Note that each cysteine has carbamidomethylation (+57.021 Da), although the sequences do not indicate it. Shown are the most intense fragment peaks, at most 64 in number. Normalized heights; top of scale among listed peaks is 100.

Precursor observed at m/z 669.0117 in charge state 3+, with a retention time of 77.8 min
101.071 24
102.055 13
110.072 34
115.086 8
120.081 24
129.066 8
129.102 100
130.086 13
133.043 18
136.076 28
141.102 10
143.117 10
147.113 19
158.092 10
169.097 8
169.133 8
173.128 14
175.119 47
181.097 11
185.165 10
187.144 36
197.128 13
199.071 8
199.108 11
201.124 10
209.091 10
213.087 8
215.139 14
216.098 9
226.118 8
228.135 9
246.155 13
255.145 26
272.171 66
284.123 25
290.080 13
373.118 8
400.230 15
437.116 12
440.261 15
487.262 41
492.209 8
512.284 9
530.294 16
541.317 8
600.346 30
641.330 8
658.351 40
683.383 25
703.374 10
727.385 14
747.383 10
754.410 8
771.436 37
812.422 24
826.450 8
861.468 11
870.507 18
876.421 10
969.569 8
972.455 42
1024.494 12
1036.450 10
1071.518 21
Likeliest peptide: KSNTVQIVVCEM[+15.9949]LSQPR
Confidence: 0.99
Modifications: oxidation on M12 | Mass error: +0.0 ppm | Bonds covered: 12 of 16 | Neutral mass: 2004.013 Da
Assignments:
101.071 24 Imm-Q
102.055 13 Imm-E
110.072 34 unassigned
115.086 8 unassigned
120.081 24 unassigned
129.066 8 unassigned
129.102 100 unassigned
130.086 13 unassigned
133.043 18 Imm-C(cam)
136.076 28 unassigned
141.102 10 unassigned
143.117 10 unassigned
147.113 19 unassigned
158.092 10 y1-NH3
169.097 8 unassigned
169.133 8 unassigned
173.128 14 unassigned
175.119 47 y1
181.097 11 unassigned
185.165 10 unassigned
187.144 36 unassigned
197.128 13 unassigned
199.071 8 unassigned
199.108 11 b2-NH3
201.124 10 unassigned
209.091 10 unassigned
213.087 8 unassigned
215.139 14 unassigned
216.098 9 unassigned
226.118 8 unassigned
228.135 9 unassigned
246.155 13 unassigned
255.145 26 y2-NH3
272.171 66 y2
284.123 25 unassigned
290.080 13 unassigned
373.118 8 unassigned
400.230 15 y3
437.116 12 internal CEM[+15.9949]
440.261 15 unassigned
487.262 41 y4
492.209 8 unassigned
512.284 9 b5-H2O
530.294 16 b5
541.317 8 unassigned
600.346 30 y5
641.330 8 b6-NH3
658.351 40 b6
683.383 25 y6-CH4SO
703.374 10 unassigned
727.385 14 unassigned
747.383 10 y6
754.410 8 b7-NH3
771.436 37 b7
812.422 24 y7-CH4SO
826.450 8 unassigned
861.468 11 unassigned
870.507 18 b8
876.421 10 y7
969.569 8 b9
972.455 42 y8-CH4SO
1024.494 12 unassigned
1036.450 10 y8
1071.518 21 y9-CH4SO

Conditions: The analysed material came from Homo sapiens. Conditions of this sample: strain: HUVEC (primary human umbilical vein endothelial cells); material: endothelial cells; treatment: interleukin 1-beta; extract: cytoplasmic fraction; method: Q Exactive, data-dependent acquisition, label-free. The proteins underwent trypsin digestion. Which fragmentation method? HCD.